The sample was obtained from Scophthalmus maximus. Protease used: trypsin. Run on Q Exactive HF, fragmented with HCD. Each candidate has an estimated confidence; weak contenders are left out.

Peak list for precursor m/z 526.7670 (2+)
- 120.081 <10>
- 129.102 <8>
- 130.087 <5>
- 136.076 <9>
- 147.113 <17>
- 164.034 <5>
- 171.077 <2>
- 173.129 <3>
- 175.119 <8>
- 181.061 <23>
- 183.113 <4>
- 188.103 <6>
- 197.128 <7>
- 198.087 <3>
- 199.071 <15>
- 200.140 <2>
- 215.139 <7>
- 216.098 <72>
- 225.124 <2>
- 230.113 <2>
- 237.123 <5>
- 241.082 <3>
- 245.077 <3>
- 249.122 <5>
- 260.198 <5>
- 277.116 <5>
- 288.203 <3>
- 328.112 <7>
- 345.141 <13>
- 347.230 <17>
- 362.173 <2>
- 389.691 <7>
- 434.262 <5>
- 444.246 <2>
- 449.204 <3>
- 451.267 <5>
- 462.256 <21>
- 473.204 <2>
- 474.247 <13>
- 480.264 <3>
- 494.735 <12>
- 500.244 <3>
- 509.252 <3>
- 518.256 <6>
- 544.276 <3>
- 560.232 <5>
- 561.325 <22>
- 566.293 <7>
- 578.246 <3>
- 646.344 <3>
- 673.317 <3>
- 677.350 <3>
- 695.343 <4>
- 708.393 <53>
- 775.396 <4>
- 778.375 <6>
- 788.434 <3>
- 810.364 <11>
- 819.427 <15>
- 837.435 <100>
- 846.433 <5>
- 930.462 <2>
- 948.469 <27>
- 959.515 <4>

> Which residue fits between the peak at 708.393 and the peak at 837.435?
That is a gap of 129.042, so it matches glutamate (E) (residue mass 129.043).

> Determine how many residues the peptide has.
Its length is 9 residues.

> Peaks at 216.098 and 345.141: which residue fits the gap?
Here the gap is 129.043, a match for glutamate (E) with its residue mass of 129.043.

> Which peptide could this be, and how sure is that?
SQEFVDSIK (prob. 99%)

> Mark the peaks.
120.08 is F immonium; 129.10 is y1-H2O; 130.09 is y1-NH3; 147.11 is y1; 188.10 is a2; 198.09 is b2-H2O; 199.07 is b2-NH3; 216.10 is b2; 249.12 is int(EF-CO); 260.20 is y2; 277.12 is int(EF); 328.11 is b3-NH3; 345.14 is b3; 347.23 is y3; 362.17 is int(FVD); 444.25 is y4-H2O; 449.20 is int(FVDS); 462.26 is y4; 474.25 is y8-H2O(2+); 518.26 is p-NH3(2+); 561.33 is y5; 708.39 is y6; 819.43 is y7-H2O; 837.44 is y7; 948.47 is y8-NH3

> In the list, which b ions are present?
b2 and b3.